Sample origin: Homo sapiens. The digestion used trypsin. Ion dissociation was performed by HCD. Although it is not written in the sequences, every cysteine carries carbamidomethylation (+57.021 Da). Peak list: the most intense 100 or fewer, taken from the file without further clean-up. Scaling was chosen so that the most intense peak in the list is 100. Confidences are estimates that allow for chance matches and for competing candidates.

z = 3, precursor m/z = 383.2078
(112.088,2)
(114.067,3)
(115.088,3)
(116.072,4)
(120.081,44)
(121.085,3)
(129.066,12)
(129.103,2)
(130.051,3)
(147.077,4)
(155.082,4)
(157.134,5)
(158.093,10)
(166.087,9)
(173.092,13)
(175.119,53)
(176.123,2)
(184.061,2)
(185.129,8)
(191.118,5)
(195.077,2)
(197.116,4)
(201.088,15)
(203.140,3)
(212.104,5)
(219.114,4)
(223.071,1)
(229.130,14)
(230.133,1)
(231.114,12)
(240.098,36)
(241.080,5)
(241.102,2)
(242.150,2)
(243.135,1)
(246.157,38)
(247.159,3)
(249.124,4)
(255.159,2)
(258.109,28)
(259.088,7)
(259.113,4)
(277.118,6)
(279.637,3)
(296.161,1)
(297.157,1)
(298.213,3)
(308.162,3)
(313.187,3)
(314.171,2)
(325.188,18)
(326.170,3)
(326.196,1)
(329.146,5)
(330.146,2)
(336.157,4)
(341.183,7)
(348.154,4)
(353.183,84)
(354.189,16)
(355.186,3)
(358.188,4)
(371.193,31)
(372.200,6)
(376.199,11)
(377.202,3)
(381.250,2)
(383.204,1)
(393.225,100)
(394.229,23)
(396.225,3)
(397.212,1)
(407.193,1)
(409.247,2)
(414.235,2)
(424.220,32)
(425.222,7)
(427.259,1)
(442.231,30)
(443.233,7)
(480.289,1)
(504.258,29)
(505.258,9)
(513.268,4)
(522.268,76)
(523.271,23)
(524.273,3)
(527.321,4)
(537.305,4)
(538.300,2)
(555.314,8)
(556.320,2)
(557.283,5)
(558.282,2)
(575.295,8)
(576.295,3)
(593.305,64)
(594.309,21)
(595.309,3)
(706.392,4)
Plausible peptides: {"EQLAIAEFAR": 0.99}
Mods: none; Molecular formula: C51H82N14O16; Calculated mass: 1146.6033 Da; Precursor mass error: -1.5 ppm; Bonds covered: 8 of 9; Protein's organism: Homo sapiens; Measured neutral mass: 1146.602 Da
Fragment ions: 112.088 = imm R-NH3, 120.081 = imm F, 121.085 = imm F+i, 157.134 = internal LA-CO, 158.093 = y1-NH3, 173.092 = internal AE-CO, 175.119 = y1, 176.123 = y1+i, 185.129 = internal LA, 191.118 = internal FA-CO, 197.116 = y3^2, 201.088 = internal AE, 219.114 = internal FA, 229.130 = y2-NH3, 230.133 = y2-NH3+i, 240.098 = b2-H2O, 241.080 = b2-NH3, 241.102 = b2-H2O+i, 242.150 = internal QL, 246.157 = y2, 247.159 = y2+i, 249.124 = internal EF-CO, 258.109 = b2, 259.113 = b2+i, 277.118 = internal EF, 296.161 = internal IAE-H2O, 297.157 = y5^2, 298.213 = internal LAI, 313.187 = internal QLA, 314.171 = internal IAE, 330.146 = internal AEF-H2O, 348.154 = internal AEF, 353.183 = b3-H2O, 354.189 = b3-H2O+i, 371.193 = b3, 372.200 = b3+i, 376.199 = y3-NH3, 377.202 = y3-NH3+i, 393.225 = y3, 394.229 = y3+i, 414.235 = a4, 424.220 = b4-H2O, 425.222 = b4-H2O+i, 442.231 = b4, 443.233 = b4+i, 504.258 = y4-H2O, 505.258 = y4-H2O+i, 522.268 = y4, 523.271 = y4+i, 524.273 = y4+2i, 527.321 = a5, 537.305 = b5-H2O, 555.314 = b5, 556.320 = b5+i, 575.295 = y5-H2O, 576.295 = y5-H2O+i, 593.305 = y5, 594.309 = y5+i, 595.309 = y5+2i, 706.392 = y6